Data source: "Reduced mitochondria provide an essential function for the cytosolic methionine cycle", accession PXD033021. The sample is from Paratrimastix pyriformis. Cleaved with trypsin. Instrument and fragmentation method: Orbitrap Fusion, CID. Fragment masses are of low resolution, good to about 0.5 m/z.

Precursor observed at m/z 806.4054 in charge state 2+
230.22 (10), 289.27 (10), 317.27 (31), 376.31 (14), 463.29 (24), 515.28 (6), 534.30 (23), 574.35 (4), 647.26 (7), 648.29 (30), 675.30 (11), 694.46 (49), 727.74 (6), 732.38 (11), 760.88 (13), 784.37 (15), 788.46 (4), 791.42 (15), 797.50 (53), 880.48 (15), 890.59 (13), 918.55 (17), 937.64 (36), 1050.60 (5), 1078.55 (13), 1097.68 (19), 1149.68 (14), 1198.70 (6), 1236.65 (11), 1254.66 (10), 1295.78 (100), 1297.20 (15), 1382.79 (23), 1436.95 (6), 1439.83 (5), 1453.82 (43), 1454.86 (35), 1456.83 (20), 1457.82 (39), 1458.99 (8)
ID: (tmt)-SPTC(cam)GWC(cam)ASK(tmt)
Reliability: near certain
Mass error: +0.7 ppm
Matched intensity: 66%
Source protein: CRE-TAG-53 protein (PAPYR_2922, A0ABQ8UND7)
Residues: 355-364
Neutral mass: 1610.796 Da
Order taken from the database: none
Fragment annotation: 1295.78 = y_9, 797.50 = precursor-H2O++, 694.46 = y_4, 937.64 = y_6, 317.27 = b_1, 648.29 = y_9++, 463.29 = y_2, 534.30 = y_3, 1097.68 = y_7, 918.55 = b_6, 880.48 = y_5, 1149.68 = b_8, 376.31 = y_1, 890.59 = a_6, 1078.55 = b_7, 1236.65 = b_9, 675.30 = b_4, 732.38 = b_5, 289.27 = a_1, 647.26 = a_4, 1198.70 = y_8, 515.28 = b_3, 1050.60 = a_7